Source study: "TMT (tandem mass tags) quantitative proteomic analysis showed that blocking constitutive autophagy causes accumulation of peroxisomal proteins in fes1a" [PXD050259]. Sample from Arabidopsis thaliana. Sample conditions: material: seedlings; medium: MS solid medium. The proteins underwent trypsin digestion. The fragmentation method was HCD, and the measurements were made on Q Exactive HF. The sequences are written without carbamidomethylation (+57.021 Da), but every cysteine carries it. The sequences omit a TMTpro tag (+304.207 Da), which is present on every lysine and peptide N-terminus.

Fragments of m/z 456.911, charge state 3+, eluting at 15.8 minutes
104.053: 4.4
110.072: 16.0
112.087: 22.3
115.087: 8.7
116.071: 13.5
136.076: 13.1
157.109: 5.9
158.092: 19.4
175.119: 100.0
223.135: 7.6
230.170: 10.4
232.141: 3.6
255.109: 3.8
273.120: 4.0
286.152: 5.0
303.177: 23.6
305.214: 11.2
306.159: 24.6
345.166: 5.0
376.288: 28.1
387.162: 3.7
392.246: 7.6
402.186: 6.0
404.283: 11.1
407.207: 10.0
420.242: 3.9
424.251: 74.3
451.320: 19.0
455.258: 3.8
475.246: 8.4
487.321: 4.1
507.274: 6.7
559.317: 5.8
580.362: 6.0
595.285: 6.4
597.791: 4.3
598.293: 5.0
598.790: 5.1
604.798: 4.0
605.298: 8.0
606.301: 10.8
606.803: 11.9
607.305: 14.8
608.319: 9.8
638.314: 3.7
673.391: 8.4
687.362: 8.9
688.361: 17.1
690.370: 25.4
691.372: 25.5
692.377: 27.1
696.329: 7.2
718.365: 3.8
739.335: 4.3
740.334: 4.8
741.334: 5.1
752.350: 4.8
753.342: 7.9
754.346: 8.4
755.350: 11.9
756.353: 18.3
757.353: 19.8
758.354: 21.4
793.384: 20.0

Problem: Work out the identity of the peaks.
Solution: 175.119 (y1 +R) | 303.177 (y2 +Q) | 595.285 (y4 +YE) | 696.329 (y5 +T) | 793.384 (y6 +P) | 475.246 (y7^2 +R) | 420.242 (b1 +D) | 673.391 (b3 +RP) | 157.109 (y1-H2O) | 158.092 (y1-NH3) | 286.152 (y2-NH3) | 559.317 (b2-NH3) | 392.246 (a1) | 112.087 (immonium R-NH3) | 136.076 (immonium Y) | 305.214 (cleaved tag)

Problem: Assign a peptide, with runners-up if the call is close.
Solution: DRPTYEQR
Confidence in the match: confident, 99%

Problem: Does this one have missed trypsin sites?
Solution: The peptide contains none.

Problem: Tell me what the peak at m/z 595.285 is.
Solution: Ion: y4. m/z: 595.285. Corresponds to the last 4 residues (YEQR), charge 1+.